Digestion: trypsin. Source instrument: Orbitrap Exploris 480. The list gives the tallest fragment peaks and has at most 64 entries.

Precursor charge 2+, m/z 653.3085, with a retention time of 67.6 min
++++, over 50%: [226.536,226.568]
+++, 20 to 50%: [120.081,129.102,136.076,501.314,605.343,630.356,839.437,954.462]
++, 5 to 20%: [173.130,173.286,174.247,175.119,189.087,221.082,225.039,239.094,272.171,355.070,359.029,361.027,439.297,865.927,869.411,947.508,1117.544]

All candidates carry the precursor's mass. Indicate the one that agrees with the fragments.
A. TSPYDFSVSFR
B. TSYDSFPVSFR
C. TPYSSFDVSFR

B, TSYDSFPVSFR.

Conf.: secure, 99%
Fragment assignments:
120.08 → immonium F
136.08 → immonium Y
175.12 → y1
189.09 → b2
605.34 → y5
839.44 → y7
954.46 → y8
1117.54 → y9